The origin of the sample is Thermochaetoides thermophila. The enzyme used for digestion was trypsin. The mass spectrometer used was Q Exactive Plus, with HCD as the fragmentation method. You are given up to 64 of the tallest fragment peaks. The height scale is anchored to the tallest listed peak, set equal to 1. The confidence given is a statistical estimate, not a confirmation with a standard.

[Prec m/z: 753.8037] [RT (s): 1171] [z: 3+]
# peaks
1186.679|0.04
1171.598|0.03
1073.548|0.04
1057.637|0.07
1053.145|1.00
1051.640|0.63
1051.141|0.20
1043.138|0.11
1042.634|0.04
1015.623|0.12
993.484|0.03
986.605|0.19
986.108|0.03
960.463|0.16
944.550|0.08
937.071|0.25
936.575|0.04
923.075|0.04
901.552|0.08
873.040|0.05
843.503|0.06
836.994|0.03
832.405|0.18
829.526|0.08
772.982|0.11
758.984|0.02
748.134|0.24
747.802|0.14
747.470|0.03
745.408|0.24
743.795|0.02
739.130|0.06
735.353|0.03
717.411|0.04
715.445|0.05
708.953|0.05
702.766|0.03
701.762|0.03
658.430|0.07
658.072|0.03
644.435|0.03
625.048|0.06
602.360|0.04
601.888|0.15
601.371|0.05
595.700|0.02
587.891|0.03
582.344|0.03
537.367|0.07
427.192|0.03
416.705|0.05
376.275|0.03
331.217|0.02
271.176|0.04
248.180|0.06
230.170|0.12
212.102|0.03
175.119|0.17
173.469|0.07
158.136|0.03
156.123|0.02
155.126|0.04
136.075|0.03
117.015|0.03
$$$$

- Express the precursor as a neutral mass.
  2258.389 Da = 3 × (m/z − 1.00728).

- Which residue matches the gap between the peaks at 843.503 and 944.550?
  The interval measures 101.047 and matches threonine (T), residue mass 101.048.

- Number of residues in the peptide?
  Length: 14 residues.

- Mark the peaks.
  y1 +R (175.119), y6 (602.360), y7 +I (715.445), y8 +Q (843.503), y9 +T (944.550), y10 +L (1057.637), y11 +E (1186.679), y13++ +K(tmt)E (836.994), b3++ +(tmt)-K(tmt)K(tmt)E (537.367), b4++ +E (601.888), b5++ +L (658.430), b6++ +T (708.953), b7++ +Q (772.982), b8++ +I (829.526), b9++ +S (873.040), b10++ +G (901.552), b11++ +A (937.071), b12++ +V (986.605), b13++ +I (1043.138), y2-NH3 (271.176), parent-H2O+++ (747.802), parent-NH3+++ (748.134), whole tag (230.170)

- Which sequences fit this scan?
  (tmt)-K(tmt)K(tmt)EELTQISGAVIR
Confidence in the match: confident, 99%

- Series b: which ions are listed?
  b3, b4, b5, b6, b7, b8, b9, b10, b11, b12 and b13.

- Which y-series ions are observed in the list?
  y1, y6, y7, y8, y9, y10, y11 and y13.